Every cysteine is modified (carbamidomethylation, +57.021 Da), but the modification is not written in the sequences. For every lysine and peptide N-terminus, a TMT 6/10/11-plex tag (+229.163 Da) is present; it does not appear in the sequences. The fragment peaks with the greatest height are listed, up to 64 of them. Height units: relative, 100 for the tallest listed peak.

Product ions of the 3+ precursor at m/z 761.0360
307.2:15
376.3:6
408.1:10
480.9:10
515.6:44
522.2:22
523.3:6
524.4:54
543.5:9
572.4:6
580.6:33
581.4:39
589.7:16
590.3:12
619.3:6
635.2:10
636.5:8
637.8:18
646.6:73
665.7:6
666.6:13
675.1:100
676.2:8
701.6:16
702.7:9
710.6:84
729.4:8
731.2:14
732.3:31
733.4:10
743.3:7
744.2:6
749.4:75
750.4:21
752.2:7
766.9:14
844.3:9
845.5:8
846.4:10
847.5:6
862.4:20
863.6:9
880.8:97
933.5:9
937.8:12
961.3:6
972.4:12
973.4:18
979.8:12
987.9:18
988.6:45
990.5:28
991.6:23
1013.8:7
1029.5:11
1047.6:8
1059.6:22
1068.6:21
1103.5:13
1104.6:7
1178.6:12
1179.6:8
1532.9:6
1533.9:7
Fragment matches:
| m/z | ion |
|---|---|
| 307.2 | y2 |
| 408.1 | y3 |
| 522.2 | y4 |
| 635.2 | y5 |
| 749.4 | y6 |
| 862.4 | y7 |
| 933.5 | y8 |
| 990.5 | y9 |
| 1103.5 | y10 |
| 619.3 | b4 |
| 846.4 | b6 |
| 480.9 | b7++ |
| 1047.6 | b8 |
| 524.4 | b8++ |
| 1178.6 | b9 |
| 589.7 | b9++ |
| 646.6 | b10++ |
| 675.1 | b11++ |
| 710.6 | b12++ |
| 1532.9 | b13 |
| 766.9 | b13++ |
| 880.8 | b15++ |
| 937.8 | b16++ |
| 987.9 | b17++ |
| 731.2 | y6-H2O |
| 973.4 | y9-NH3 |
| 1029.5 | b8-H2O |
| 701.6 | b12-H2O++ |
| 732.3 | b5 or y6-NH3 |
| 523.3 | y4 13C |
| 750.4 | y6 13C |
| 847.5 | b6 13C |
| 863.6 | y7 13C |
| 1104.6 | y10 13C |
| 1179.6 | b9 13C |
Best candidate: GACTLNNSMLGAININTCQ, confident
Theoretical neutral mass: 2280.0864 Da
Bond coverage: 13 of 18
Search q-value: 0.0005
Neutral mass: 2280.086 Da
Residues the ladder does not order: G1-T4, L5-N6, C18-Q19

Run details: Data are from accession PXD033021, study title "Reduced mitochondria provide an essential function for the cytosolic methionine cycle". Sampled organism(s): Paratrimastix pyriformis. Sample conditions: material: cells; tmt channels: differential centrifugation subcellular fractions (LOPIT). Cleaved with trypsin. The mass spectrometer used was Orbitrap Fusion, with CID as the fragmentation method. MS2 resolution: low (0.5 m/z tolerance).